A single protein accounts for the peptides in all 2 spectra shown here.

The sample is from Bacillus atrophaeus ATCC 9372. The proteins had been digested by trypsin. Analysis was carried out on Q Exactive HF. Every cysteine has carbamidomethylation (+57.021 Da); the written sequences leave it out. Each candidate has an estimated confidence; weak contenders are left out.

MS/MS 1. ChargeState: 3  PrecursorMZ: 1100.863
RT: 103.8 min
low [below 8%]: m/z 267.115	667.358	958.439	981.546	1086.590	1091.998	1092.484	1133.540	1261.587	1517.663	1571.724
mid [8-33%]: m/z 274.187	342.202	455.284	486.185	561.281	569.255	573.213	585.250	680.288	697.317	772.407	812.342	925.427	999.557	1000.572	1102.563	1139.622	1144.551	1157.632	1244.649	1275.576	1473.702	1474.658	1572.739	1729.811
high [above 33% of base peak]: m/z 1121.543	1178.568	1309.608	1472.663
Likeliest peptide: VIEITESKVSASPDSADVYMGPVIDQGSYDK, probability 99%
Assigned peaks:
y5 569.255
y6 697.317
y7 812.342
y8 925.427
y10 1121.543
y10++ 561.281
y11 1178.568
y12 1309.608
y13 1472.663
y14 1571.724
b3 342.202
b4 455.284
b7 772.407
b9 999.557
b10 1086.590
b11 1157.632
b12 1244.649
y6-NH3 680.288
b6-H2O 667.358
b9-H2O 981.546
b11-H2O 1139.622
int PDSADV 585.250
y14 isotope 1572.739

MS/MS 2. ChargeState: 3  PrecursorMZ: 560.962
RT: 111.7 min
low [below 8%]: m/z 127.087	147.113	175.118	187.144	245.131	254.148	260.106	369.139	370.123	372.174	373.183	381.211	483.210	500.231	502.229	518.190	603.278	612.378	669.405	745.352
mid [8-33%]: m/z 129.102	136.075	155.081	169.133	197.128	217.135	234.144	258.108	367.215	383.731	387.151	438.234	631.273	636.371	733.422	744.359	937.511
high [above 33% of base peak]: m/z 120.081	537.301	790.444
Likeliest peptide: LMQEEIFGPVVGFSK, probability 99%
Assigned peaks:
y1 147.113
y2 234.144
y3 381.211
y4 438.234
y5 537.301
y6 636.371
y7 733.422
y7++ 367.215
y8 790.444
y9 937.511
b2 245.131
b4 502.229
b5 631.273
b6 744.359
y1-H2O 129.102
a2 217.135
a5 603.278
int GP-CO 127.087
int GP 155.081
int PV-CO 169.133
int PV 197.128
int GPV 254.148
int QE 258.108
int MQ 260.106
int QEE-H2O 369.139
int EEI 372.174
int QEE 387.151
int QEEI 500.231
int MQEE 518.190
F immonium 120.081

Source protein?
1-pyrroline-5-carboxylate dehydrogenase (rocA, A0ABM5M4L2).

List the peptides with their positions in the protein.
VIEITESKVSASPDSADVYMGPVIDQGSYDK (340-370), LMQEEIFGPVVGFSK (412-426).

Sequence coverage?
In residues: 46 of 515, or 9%.